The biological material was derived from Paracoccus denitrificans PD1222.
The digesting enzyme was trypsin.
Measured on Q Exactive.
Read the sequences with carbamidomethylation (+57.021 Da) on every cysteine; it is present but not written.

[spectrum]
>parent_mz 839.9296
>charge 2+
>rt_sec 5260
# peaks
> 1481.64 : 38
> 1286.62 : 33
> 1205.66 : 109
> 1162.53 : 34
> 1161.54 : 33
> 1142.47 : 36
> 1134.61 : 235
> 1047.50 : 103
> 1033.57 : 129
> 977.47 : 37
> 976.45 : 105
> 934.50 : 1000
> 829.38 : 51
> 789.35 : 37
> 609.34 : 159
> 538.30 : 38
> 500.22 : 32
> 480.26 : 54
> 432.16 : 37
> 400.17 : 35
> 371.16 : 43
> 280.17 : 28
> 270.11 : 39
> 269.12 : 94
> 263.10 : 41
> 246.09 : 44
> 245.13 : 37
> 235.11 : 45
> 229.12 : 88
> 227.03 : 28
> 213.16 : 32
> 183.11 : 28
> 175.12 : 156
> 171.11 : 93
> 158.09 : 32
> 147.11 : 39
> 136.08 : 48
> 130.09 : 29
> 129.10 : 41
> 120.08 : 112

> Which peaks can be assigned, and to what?
y1 +R 175.12, y5 609.34, y8 +PLD 934.50, y9 +V 1033.57, y10 +T 1134.61, y11 +A 1205.66, b2 +LD 229.12, y1-17 158.09, int AY 235.11, int MN 246.09, int DMNA 432.16, imm. Y 136.08

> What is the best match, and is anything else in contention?
LDMNATVPLDSIAYR (near certain, 99%)
Probably co-isolated: TPGDFNAFSFDAAYR (2+), giving b4 371.16, y4 480.26, y7 829.38, y9 1047.50, y10 1161.54